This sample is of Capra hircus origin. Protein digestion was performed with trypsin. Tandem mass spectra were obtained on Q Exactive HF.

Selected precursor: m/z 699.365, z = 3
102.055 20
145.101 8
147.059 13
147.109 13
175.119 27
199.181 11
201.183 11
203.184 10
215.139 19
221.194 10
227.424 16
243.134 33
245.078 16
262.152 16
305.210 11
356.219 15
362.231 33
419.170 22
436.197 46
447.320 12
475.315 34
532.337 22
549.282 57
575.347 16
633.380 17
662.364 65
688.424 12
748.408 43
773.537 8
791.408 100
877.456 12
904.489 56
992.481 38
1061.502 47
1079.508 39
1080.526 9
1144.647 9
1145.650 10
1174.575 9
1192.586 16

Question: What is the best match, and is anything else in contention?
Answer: [iTRAQ8plex]-GLGTDEDSLIEIIC[Propionamide]SR
Certainty: 0.90

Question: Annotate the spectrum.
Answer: [(102.055, "immonium E"), (175.119, "y(1)"), (215.139, "int. IE-CO"), (243.134, "int. IE"), (245.078, "int. DE"), (262.152, "y(2)"), (305.210, "cleaved tag"), (356.219, "int. LIE"), (362.231, "b(1)"), (419.170, "y(3)-NH3"), (436.197, "y(3)"), (447.320, "a(2)"), (475.315, "b(2)"), (532.337, "b(3)"), (549.282, "y(4)"), (633.380, "b(4)"), (662.364, "y(5)"), (748.408, "b(5)"), (791.408, "y(6)"), (877.456, "b(6)"), (904.489, "y(7)"), (992.481, "b(7)"), (1061.502, "b(8)-H2O"), (1079.508, "b(8)"), (1174.575, "b(9)-H2O"), (1192.586, "b(9)")]

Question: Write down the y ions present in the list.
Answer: y1, y2, y3, y4, y5, y6 and y7.

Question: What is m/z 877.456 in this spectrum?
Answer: The signal at m/z 877.456 is annotated b(6): the first 6 residues (GLGTDE), charge 1+.

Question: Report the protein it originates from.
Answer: Annexin (A0A8C2QWW7), residues 120 to 135; the same sequence is also encoded elsewhere (other genes: 1).

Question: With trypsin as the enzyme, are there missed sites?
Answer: Zero missed sites.